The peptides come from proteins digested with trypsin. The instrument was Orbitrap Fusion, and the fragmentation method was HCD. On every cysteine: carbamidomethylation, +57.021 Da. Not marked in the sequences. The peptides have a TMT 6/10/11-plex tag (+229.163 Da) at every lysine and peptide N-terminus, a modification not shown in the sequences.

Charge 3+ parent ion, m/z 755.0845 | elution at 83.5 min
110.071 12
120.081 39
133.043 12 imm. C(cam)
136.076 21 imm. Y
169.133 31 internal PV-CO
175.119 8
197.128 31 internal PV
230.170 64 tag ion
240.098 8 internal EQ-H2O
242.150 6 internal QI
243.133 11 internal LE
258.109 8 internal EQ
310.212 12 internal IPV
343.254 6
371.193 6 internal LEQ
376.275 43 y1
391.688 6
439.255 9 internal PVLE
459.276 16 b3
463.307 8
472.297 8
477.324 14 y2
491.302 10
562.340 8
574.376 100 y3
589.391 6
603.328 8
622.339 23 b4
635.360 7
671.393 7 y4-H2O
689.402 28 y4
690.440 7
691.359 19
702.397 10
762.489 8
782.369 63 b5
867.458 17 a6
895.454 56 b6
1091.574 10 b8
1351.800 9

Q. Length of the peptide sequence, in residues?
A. The peptide has 16 residues.

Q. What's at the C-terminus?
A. Lysine, written K.

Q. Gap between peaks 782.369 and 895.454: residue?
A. The match is leucine or isoleucine (L/I): gap 113.085, residue mass 113.084.

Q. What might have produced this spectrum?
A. TGAYCIPVLEQIDPTK
Confidence in the match: 99%
Other contenders: none close

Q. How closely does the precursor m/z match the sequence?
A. Error -0.8 ppm vs. calculated m/z 755.0851.

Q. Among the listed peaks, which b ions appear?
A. b3, b4, b5, b6 and b8.

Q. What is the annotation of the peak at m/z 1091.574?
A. The peak at m/z 1091.574 comes from b8, that is, the first 8 residues (TGAYCIPV), charge 1+.